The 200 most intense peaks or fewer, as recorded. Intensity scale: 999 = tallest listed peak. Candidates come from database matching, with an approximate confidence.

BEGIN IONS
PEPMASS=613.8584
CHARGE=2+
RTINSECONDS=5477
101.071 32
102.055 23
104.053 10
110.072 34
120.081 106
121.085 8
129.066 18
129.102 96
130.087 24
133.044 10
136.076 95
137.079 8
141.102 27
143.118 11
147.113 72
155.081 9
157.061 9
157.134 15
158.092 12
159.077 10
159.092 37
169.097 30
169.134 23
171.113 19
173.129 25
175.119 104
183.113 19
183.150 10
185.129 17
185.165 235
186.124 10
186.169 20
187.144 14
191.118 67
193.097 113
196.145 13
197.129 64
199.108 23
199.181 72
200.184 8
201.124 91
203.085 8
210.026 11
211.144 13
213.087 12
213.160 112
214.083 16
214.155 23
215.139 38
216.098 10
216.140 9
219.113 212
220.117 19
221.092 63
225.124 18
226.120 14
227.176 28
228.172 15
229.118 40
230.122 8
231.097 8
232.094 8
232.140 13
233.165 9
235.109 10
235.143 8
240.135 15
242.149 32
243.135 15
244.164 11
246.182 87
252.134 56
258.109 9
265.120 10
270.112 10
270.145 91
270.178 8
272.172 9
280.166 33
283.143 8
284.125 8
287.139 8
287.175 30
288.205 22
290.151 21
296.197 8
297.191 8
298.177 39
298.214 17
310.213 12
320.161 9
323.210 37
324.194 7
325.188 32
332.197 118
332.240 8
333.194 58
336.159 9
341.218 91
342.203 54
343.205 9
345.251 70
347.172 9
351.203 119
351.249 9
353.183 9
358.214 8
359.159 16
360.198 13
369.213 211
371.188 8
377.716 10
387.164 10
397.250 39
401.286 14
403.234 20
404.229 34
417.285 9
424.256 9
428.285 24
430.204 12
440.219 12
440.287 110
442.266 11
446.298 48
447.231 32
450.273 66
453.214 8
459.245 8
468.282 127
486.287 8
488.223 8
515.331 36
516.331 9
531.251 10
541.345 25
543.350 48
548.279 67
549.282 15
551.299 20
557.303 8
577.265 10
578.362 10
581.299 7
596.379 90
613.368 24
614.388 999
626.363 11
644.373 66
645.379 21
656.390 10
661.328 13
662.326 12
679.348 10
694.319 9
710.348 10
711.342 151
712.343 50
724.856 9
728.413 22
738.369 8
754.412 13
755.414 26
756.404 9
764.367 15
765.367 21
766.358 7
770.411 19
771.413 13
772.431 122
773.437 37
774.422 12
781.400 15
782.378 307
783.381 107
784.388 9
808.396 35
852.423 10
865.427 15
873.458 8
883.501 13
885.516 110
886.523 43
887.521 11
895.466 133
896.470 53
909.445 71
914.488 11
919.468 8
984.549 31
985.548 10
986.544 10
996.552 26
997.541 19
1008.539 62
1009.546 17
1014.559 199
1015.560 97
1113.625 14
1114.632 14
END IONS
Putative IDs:
- LVELQENLIR: 0.99
Modified residues: none
Elemental formula: C54H95N15O17
Calculated mass: 1225.7030 Da
Precursor error: -0.6 ppm
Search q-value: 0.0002
Neutral mass: 1225.702 Da
Fragment matches: 185.165 = a2 | 1014.559 = y8 | 772.431 = y6 | 213.160 = b2 | 885.516 = y7 | 175.119 = y1 | 1015.560 = y8 iso1 | 341.218 = NLI internal | 644.373 = y5 | 342.203 = b3 | 886.523 = y7 iso1 | 773.437 = y6 iso1 | 515.331 = y4 | 101.071 = immonium Q | 996.552 = y8-18 | 102.055 = immonium E | 288.205 = y2 | 645.379 = y5 iso1 | 186.169 = a2 iso1 | 997.541 = y8-17 | 401.286 = y3 | 1113.625 = y9 | 1114.632 = y9 iso1 | 158.092 = y1-17 | 626.363 = y5-18 | 887.521 = y7 iso2 | 377.716 = y6-18(2+) | 516.331 = y4 iso1 | 343.205 = b3 iso1 | 324.194 = b3-18
Likely also present: FALIAYTSQGR/2 at m/z 613.83, with 219.113 = b2 | 232.140 = y2 | 332.197 = b3 | 360.198 = y3 | 447.231 = y4 | 548.279 = y5 | 711.342 = y6 | 782.378 = y7 | 895.466 = y8

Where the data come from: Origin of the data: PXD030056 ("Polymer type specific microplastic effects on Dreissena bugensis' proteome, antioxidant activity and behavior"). The analysed material came from Dreissena rostriformis bugensis. Recorded for this sample: material: digestive gland. Proteolysis: trypsin. Instrument for these spectra: Q Exactive HF-X.